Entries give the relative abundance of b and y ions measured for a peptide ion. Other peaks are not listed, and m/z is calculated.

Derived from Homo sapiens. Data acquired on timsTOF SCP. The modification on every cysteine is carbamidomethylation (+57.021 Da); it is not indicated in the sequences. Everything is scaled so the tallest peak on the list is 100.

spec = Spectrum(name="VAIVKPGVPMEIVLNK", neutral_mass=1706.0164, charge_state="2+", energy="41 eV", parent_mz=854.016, mz_array=[374.2398, 383.2653, 473.3082, 511.3603, 608.4130, 764.5029, 943.5281, 1099.6180, 1196.6708, 1423.8341], intensity_array=[100, 100, 34, 75, 69, 59, 87, 46, 96, 47], ion=["y3", "b4", "y4", "b5", "b6", "b8", "y8", "y10", "y11", "y13"])

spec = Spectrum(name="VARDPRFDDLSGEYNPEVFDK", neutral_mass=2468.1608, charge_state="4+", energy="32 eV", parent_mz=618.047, mz_array=[262.1397, 327.2139, 367.6896, 409.2082, 424.7111, 442.2408, 479.2487, 508.2766, 536.7621, 539.2936, 593.3042, 636.8202, 637.3192, 665.3309, 695.3947, 729.8522, 734.3719, 811.3839, 848.4149, 868.4053, 1011.4782], intensity_array=[23, 11, 34, 29, 30, 63, 32, 47, 28, 35, 30, 28, 40, 66, 11, 77, 100, 35, 17, 61, 17], ion=["y2", "b3", "y6²⁺", "y3", "y7²⁺", "b4", "b8²⁺", "y4", "b9²⁺", "b5", "b10²⁺", "b11²⁺", "y5", "b12²⁺", "b6", "b13²⁺", "y6", "b14²⁺", "y7", "b15²⁺", "y8"])

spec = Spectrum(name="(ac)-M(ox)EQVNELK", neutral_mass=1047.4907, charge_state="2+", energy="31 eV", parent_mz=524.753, mz_array=[260.1969, 319.0958, 389.2395, 447.1544, 503.2824, 546.2228, 602.3508, 660.2657, 730.4094, 789.3083, 859.4520], intensity_array=[42, 20, 49, 31, 49, 29, 100, 30, 27, 25, 24], ion=["y2", "b2", "y3", "b3", "y4", "b4", "y5", "b5", "y6", "b6", "y7"])

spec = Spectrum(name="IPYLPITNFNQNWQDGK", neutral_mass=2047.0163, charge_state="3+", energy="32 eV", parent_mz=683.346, mz_array=[319.1612, 374.2074, 447.2198, 487.2915, 584.3442, 633.2991, 697.4283, 747.3420, 798.4760, 875.4006, 912.5189, 989.4435, 1059.5874, 1136.5120, 1173.6302], intensity_array=[83, 44, 47, 63, 88, 43, 100, 98, 68, 77, 18, 26, 41, 60, 68], ion=["y3", "b3", "y4", "b4", "b5", "y5", "b6", "y6", "b7", "y7", "b8", "y8", "b9", "y9", "b10"])

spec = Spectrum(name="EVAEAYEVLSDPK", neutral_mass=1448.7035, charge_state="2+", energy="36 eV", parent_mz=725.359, mz_array=[244.1656, 300.1554, 359.1925, 429.1980, 446.2245, 500.2351, 559.3086, 658.3770, 663.2985, 787.4196, 792.3410, 950.4829, 1021.5201, 1221.5997], intensity_array=[51, 82, 86, 78, 32, 23, 59, 82, 51, 12, 100, 44, 79, 30], ion=["y2", "b3", "y3", "b4", "y4", "b5", "y5", "y6", "b6", "y7", "b7", "y8", "y9", "y11"])

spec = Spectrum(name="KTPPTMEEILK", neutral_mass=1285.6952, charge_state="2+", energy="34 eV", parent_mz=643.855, mz_array=[230.1499, 260.1969, 373.2809, 424.2554, 502.3235, 525.3031, 631.3661, 762.4066, 785.3862, 863.4543, 914.4288, 960.5070, 1027.5128, 1057.5598, 1140.5969, 1158.6075], intensity_array=[100, 48, 50, 40, 52, 23, 28, 31, 18, 36, 25, 30, 11, 73, 42, 23], ion=["b2", "y2", "y3", "b4", "y4", "b5", "y5", "y6", "b7", "y7", "b8", "y8", "b9", "y9", "b10", "y10"])

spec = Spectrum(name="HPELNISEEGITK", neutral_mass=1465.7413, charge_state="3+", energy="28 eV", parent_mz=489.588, mz_array=[235.1190, 248.1605, 296.1479, 352.6899, 361.2445, 364.1616, 418.2660, 477.2456, 547.3086, 591.2885, 676.3512, 704.3726, 763.3832, 876.4673, 1106.5112], intensity_array=[17, 12, 21, 18, 15, 14, 16, 31, 29, 100, 24, 21, 66, 13, 13], ion=["b2", "y2", "b5²⁺", "b6²⁺", "y3", "b3", "y4", "b4", "y5", "b5", "y6", "b6", "y7", "y8", "b10"])

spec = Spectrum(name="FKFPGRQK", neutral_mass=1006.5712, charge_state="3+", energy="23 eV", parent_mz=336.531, mz_array=[276.1707, 293.1770, 423.2391, 430.7587, 431.2401, 431.2725, 488.2939, 585.3467, 732.4152, 733.4144], intensity_array=[27, 65, 32, 46, 38, 65, 73, 100, 35, 17], ion=["b2", "y5²⁺", "b3", "y7²⁺", "b7²⁺", "y3", "y4", "y5", "y6", "b6"])

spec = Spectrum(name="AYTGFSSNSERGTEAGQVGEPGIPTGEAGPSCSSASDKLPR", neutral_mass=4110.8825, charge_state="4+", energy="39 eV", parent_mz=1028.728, mz_array=[257.1790, 336.1554, 393.1768, 540.2453, 872.3821, 908.9283, 921.9163, 1014.9483, 1042.5074, 1185.0737, 1257.5494, 1699.7975], intensity_array=[44, 84, 29, 52, 91, 50, 100, 67, 60, 48, 6, 6], ion=["y4²⁺", "b3", "b4", "b5", "b17²⁺", "y18²⁺", "b18²⁺", "b20²⁺", "y21²⁺", "y24²⁺", "b12", "y34²⁺"])

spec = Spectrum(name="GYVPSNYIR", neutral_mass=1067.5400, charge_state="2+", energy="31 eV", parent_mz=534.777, mz_array=[288.2030, 320.1605, 417.2133, 565.3093, 652.3413, 749.3940, 848.4625], intensity_array=[20, 18, 35, 30, 29, 100, 30], ion=["y2", "b3", "b4", "y4", "y5", "y6", "y7"])

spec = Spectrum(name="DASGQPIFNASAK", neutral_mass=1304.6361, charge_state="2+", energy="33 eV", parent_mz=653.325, mz_array=[274.1034, 305.1819, 331.1248, 376.2191, 459.1834, 490.2620, 556.2361, 637.3304, 669.3203, 750.4145, 847.4672, 975.5258, 1119.5793], intensity_array=[23, 33, 37, 27, 29, 34, 20, 51, 28, 25, 100, 17, 13], ion=["b3", "y3", "b4", "y4", "b5", "y5", "b6", "y6", "b7", "y7", "y8", "y9", "y11"])

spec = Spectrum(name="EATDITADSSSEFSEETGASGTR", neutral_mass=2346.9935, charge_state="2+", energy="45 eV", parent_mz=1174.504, mz_array=[417.1616, 420.2201, 548.2787, 649.3264, 778.3690, 817.3574, 994.4436, 1357.5867], intensity_array=[63, 33, 73, 100, 73, 71, 30, 43], ion=["b4", "y4", "y6", "y7", "y8", "b8", "y10", "y13"])